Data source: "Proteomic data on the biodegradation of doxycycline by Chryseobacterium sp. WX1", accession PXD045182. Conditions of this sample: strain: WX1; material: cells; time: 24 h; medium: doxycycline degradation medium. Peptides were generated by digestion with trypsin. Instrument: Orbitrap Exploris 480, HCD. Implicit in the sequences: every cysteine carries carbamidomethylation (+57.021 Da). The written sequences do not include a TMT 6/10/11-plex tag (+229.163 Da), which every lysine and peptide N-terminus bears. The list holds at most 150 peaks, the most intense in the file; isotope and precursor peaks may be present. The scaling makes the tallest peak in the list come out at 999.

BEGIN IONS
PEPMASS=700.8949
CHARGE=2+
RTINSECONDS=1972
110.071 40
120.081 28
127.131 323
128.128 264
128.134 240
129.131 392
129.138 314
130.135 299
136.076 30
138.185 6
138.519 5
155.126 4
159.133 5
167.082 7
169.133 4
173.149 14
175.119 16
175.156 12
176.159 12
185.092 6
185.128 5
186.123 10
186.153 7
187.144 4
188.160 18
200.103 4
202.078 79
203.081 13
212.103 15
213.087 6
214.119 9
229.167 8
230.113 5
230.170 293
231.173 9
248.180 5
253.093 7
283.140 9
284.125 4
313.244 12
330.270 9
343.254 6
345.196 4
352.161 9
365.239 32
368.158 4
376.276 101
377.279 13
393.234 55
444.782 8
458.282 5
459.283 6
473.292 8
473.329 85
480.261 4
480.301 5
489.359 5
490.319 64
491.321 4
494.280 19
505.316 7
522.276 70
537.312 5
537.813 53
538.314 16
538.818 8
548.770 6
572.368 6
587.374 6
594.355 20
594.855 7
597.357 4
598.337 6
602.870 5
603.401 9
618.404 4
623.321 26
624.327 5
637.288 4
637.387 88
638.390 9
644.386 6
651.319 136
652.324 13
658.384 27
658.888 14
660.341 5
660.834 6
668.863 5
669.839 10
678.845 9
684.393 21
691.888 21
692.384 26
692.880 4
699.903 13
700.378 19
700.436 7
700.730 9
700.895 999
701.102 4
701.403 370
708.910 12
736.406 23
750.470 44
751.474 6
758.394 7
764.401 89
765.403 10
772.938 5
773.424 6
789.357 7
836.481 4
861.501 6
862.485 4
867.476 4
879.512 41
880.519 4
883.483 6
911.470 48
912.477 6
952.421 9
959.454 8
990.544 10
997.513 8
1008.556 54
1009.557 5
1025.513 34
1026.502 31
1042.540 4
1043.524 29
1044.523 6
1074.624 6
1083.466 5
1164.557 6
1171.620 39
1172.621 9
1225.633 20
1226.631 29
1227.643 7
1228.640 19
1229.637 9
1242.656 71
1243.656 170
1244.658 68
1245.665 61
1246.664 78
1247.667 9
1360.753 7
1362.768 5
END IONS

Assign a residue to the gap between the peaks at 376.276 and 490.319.
With a residue mass of 114.043, asparagine (N) matches the gap of 114.043.

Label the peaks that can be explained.
376.276 -> y1 +K | 490.319 -> y2 +N | 637.387 -> y3 +F | 750.470 -> y4 +I | 879.512 -> y5 +E | 1008.556 -> y6 +E | 393.234 -> b1 +Y | 522.276 -> b2 +E | 651.319 -> b3 +E | 764.401 -> b4 +I | 911.470 -> b5 +F | 1025.513 -> b6 +N | 473.292 -> y2-NH3 | 861.501 -> y5-H2O | 862.485 -> y5-NH3 | 990.544 -> y6-H2O | 365.239 -> a1 | 494.280 -> a2 | 623.321 -> a3 | 736.406 -> a4 | 997.513 -> a6 | 691.888 -> p-H2O²⁺ | 692.384 -> p-NH3²⁺ | 700.895 -> p²⁺ | 120.081 -> imm F | 136.076 -> imm Y | 230.170 -> whole tag | 127.131 -> tag reporter | 128.128 -> tag reporter | 128.134 -> tag reporter | 129.131 -> tag reporter | 129.138 -> tag reporter | 130.135 -> tag reporter | 231.173 -> whole tag iso1 | 377.279 -> y1 iso1 | 491.321 -> y2 iso1 | 624.327 -> a3 iso1 | 638.390 -> y3 iso1 | 652.324 -> b3 iso1 | 692.880 -> p-NH3²⁺ iso1 | 751.474 -> y4 iso1 | 765.403 -> b4 iso1 | 880.519 -> y5 iso1 | 912.477 -> b5 iso1 | 1009.557 -> y6 iso1

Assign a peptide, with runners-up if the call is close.
YEEIFNK
Conf.: 99%

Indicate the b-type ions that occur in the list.
b1, b2, b3, b4, b5 and b6.

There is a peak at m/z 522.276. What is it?
m/z 522.276 is due to b2, that is, the first 2 residues (YE), charge 1+.

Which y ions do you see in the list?
y1, y2, y3, y4, y5 and y6.

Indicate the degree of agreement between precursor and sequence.
A theoretical m/z of 700.8949 puts the error at 0.0 ppm.